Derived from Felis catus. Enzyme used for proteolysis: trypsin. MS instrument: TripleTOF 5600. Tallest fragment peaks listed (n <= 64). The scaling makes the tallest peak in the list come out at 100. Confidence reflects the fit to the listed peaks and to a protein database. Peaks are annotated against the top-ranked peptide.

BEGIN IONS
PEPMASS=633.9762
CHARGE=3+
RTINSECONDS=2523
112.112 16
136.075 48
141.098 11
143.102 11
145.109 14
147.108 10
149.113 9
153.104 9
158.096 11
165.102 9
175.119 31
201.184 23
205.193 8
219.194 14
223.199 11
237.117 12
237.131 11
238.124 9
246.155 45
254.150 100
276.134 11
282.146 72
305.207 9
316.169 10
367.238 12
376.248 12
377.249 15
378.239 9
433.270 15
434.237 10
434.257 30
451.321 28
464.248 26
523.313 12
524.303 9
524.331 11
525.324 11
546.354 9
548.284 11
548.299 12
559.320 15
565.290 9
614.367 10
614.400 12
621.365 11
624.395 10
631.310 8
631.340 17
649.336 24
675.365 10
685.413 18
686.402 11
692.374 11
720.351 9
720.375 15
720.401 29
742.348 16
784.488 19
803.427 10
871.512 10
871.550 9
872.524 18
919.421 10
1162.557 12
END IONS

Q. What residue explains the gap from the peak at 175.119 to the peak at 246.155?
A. Subtraction gives 71.036, which matches the residue mass of alanine (A) (71.037).

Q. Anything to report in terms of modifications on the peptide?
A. Yes, list an iTRAQ 8-plex tag on the N-terminus.

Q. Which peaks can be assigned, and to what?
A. 175.12 y1+, 246.16 y2+, 742.35 y6+, 434.26 b1+, 548.30 b2+, 649.34 b3+, 720.38 b4+, 631.34 b3-H2O+, 136.08 imm(Y)

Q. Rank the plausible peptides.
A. [+304.2054]-ENTAYFQFFSDAR
Estimated confidence: 99%
Alternative assignments: n/a

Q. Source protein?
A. Microtubule actin crosslinking factor 1 (MACF1, A0ABI8AGN4), residues 816 to 828.